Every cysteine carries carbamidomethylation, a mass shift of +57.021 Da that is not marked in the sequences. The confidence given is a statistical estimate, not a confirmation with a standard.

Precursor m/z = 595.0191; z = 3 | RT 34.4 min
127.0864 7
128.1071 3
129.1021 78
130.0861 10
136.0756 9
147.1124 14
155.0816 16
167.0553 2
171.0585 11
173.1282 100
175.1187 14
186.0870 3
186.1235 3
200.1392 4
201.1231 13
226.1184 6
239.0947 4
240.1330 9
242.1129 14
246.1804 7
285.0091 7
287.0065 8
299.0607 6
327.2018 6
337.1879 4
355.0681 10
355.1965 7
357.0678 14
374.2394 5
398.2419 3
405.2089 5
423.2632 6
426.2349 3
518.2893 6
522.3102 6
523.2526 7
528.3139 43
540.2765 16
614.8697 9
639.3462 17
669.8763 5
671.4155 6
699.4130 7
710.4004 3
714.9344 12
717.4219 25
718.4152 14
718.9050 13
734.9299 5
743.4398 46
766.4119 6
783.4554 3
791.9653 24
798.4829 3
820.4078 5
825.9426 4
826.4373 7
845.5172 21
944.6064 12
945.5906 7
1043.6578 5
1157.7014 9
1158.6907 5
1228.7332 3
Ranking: {"SLPGSLANVVKSQKQVK": 0.99}
Formula: C78H139N23O24; Share of listed intensity explained: 69%; Backbone bonds with an ion: 12 of 16; From protein: Multimerin-1 (MMRN1, Q13201); Species: Homo sapiens; Precursor neutral mass: 1782.035 Da; Order not fixed by the main ion series: S1-L2, S12-K14
Matched peaks:
127.0864 7 PG-CO internal
128.1071 3 unknown
129.1021 78 y1-H2O
130.0861 10 y1-NH3
136.0756 9 unknown
147.1124 14 y1
155.0816 16 PG internal
167.0553 2 unknown
171.0585 11 unknown
173.1282 100 a2
175.1187 14 unknown
186.0870 3 AN internal
186.1235 3 unknown
200.1392 4 unknown
201.1231 13 b2
226.1184 6 unknown
239.0947 4 unknown
240.1330 9 unknown
242.1129 14 PGS internal
246.1804 7 y2
285.0091 7 unknown
287.0065 8 unknown
299.0607 6 unknown
327.2018 6 a4
337.1879 4 b4-H2O
355.0681 10 unknown
355.1965 7 b4
357.0678 14 unknown
374.2394 5 y3
398.2419 3 LANV internal
405.2089 5 unknown
423.2632 6 y7++
426.2349 3 PGSLA internal
518.2893 6 unknown
522.3102 6 unknown
523.2526 7 unknown
528.3139 43 y15+++
540.2765 16 PGSLAN internal
614.8697 9 y11++
639.3462 17 unknown
669.8763 5 unknown
671.4155 6 y12++
699.4130 7 y6-H2O
710.4004 3 unknown
714.9344 12 y13++
717.4219 25 y6
718.4152 14 unknown
718.9050 13 unknown
734.9299 5 y14-NH3++
743.4398 46 y14++
766.4119 6 unknown
783.4554 3 y15-NH3++
791.9653 24 y15++
798.4829 3 unknown
820.4078 5 unknown
825.9426 4 unknown
826.4373 7 unknown
845.5172 21 y7
944.6064 12 unknown
945.5906 7 unknown
1043.6578 5 y9
1157.7014 9 y10
1158.6907 5 unknown
1228.7332 3 y11

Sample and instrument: Species sampled: Homo sapiens. Conditions of this sample: clinical group: rheumatoid arthritis; material: CD14+ monocytes; method: LC-MS/MS Q Exactive. The peptides come from proteins digested with trypsin. Fragmentation type: HCD.